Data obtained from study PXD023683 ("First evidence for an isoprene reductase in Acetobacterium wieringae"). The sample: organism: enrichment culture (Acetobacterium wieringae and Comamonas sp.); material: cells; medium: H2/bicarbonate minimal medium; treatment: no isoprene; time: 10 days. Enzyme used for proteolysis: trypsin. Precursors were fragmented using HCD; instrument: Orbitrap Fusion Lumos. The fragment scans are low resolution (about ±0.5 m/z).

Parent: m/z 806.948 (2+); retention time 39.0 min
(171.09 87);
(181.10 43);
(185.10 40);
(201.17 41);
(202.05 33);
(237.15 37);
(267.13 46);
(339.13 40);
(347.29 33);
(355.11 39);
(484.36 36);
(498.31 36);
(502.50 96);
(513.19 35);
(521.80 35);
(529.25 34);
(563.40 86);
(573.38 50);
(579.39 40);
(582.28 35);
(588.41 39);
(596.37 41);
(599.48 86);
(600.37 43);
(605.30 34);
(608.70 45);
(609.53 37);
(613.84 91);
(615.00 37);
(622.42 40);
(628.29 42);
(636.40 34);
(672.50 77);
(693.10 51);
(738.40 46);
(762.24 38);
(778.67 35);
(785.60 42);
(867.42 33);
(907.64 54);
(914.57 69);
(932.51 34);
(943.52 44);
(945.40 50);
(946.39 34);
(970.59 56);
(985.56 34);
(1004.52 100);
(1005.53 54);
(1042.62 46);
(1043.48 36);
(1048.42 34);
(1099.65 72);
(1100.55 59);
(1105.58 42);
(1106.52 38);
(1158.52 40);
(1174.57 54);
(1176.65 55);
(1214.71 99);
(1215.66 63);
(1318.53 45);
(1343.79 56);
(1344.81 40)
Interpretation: AVVEN(+0.98)GGAEIVTLALR
Conf.: fairly confident
Calculated monoisotopic mass: 1611.8832 Da
Intensity explained: 29%
Backbone bonds with an ion: 9 of 15
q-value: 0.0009
Order not shown by the fragments: A1-V2, I10-V11, T12-R16
Peaks accounted for: 171.09 is b2; 521.80 is y10++; 573.38 is y5; 628.29 is b7; 672.50 is y6 or y13++; 785.60 is y7; 914.57 is y8; 985.56 is y9; 1042.62 is y10; 1043.48 is y10 13C; 1099.65 is y11; 1100.55 is y11 13C; 1214.71 is y12; 1215.66 is y12 13C; 1343.79 is y13; 1344.81 is y13 13C